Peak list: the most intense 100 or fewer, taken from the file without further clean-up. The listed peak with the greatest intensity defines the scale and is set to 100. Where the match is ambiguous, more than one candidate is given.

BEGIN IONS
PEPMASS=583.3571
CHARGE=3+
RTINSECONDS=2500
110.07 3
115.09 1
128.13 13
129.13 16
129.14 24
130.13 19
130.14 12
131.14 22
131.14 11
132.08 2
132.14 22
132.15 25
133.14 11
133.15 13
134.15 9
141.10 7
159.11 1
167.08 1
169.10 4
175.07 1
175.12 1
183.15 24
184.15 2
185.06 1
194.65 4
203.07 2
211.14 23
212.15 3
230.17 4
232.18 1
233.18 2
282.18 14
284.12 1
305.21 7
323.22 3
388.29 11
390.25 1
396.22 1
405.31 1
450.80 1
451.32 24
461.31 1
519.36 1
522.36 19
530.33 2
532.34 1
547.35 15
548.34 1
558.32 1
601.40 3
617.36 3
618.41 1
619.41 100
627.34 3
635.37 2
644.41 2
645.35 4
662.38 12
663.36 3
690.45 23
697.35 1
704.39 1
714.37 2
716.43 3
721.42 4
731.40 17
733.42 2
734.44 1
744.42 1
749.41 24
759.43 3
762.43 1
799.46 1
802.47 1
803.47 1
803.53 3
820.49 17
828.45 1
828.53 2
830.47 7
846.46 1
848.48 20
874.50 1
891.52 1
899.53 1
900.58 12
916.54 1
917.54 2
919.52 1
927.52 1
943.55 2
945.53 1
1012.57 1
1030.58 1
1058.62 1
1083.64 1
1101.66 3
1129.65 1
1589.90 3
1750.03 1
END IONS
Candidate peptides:
#1 NK(+304.21)DSVPLAPAK(+304.21) [secure, 99%]
Molecular formula: C66[13C]14H136N16[15N]4O22
Calculated mass: 1747.0489 Da
Precursor error: +0.3 ppm
Share of listed intensity explained: 88%
Cleavages seen: 9 of 10
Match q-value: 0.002
Protein match: Microtubule-associated protein 6 (Map6, Q63560)
Organism: Rattus norvegicus
Order not shown by the fragments: N1-K2
Annotation:
128.13	reporter ion
129.13	reporter ion
129.14	reporter ion
130.13	reporter ion
130.14	reporter ion
131.14	reporter ion
131.14	reporter ion
132.14	reporter ion
132.15	reporter ion
133.14	reporter ion
133.15	reporter ion
134.15	reporter ion
141.10	int. AP-CO
169.10	int. AP
175.07	int. DS-CO
183.15	int. PL-CO
184.15	int. PL-CO 13C
185.06	int. DS-H2O
203.07	int. DS
211.14	int. PL
212.15	int. PL 13C
282.18	int. PLA
305.21	tag ion
450.80	y6++
451.32	y1
519.36	a2
522.36	y2
530.33	b2-NH3
547.35	b2
548.34	int. K(+304.21)D
601.40	y3-H2O
617.36	int. K(+304.21)DS-H2O
619.41	y3
635.37	int. K(+304.21)DS
645.35	b3-NH3
662.38	b3
690.45	y4
721.42	a4
731.40	b4-H2O
734.44	int. K(+304.21)DSV
749.41	b4
803.53	y5
820.49	a5
830.47	b5-H2O
848.48	b5
900.58	y6
917.54	a6
927.52	b6-H2O
945.53	b6
1058.62	b7
1101.66	a8
1129.65	b8

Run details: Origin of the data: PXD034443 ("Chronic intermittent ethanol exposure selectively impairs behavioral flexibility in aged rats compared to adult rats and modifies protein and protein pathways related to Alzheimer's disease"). The sample was sourced from Rattus norvegicus. The protease used was trypsin. What were the spectra measured on? Q Exactive HF.